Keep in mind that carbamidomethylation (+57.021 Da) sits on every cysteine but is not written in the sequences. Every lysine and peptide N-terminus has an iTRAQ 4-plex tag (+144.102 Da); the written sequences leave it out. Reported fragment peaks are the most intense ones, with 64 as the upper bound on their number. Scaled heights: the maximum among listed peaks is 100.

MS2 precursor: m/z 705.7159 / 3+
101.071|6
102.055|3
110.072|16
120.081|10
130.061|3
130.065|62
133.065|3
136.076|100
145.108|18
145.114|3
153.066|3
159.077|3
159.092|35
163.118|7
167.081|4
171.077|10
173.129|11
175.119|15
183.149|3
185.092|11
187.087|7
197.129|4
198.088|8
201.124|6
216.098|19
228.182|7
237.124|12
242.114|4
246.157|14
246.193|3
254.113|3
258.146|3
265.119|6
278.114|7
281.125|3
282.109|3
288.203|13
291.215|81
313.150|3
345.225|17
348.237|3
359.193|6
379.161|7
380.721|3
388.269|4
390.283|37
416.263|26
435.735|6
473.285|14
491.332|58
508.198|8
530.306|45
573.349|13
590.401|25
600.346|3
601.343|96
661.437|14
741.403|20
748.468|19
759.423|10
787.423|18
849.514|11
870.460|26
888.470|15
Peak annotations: 291.215: y1+ +K, 390.283: y2+ +V, 491.332: y3+ +T, 590.401: y4+ +V, 661.437: y5+ +A, 748.468: y6+ +S, 849.514: y7+ +T, 246.157: b1+ +T, 345.225: b2+ +V, 416.263: b3+ +A, 473.285: b4+ +G, 530.306: b5+ +G, 601.343: b6+ +A, 787.423: b7+ +W, 888.470: b8+ +T, 870.460: b8-H2O+, 388.269: a3+, 573.349: a6+, 759.423: a7+, 159.077: internal SA, 173.129: internal VT-CO, 198.088: internal NT-H2O, 201.124: internal VT, 216.098: internal NT, 237.124: internal TY-CO, 258.146: internal SAV, 265.119: internal TY, 278.114: internal YN, 359.193: internal TSAV, 379.161: internal TYN, 136.076: Imm-Y, 159.092: Imm-W, 145.108: cleaved tag
Putative peptide: TVAGGAWTYNTTSAVTVK
Confidence: almost certain, 99%
PTMs: only the fixed ones | Calculated monoisotopic mass: 2114.1252 Da | Error: +0.3 ppm | Protein: Large ribosomal subunit protein eL43 (Rpl37a, P61514) | Location: 63-80 | Taxon: Mus musculus | Measured neutral mass: 2114.126 Da | Residues the ladder does not order: Y9-T11

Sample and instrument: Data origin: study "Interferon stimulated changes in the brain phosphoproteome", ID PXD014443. The sample material stems from Mus musculus. Experimental condition: material: primary astrocytes; extract: singly phosphorylated peptides; fraction: 2. The digest was prepared with trypsin. Spectra from Q Exactive.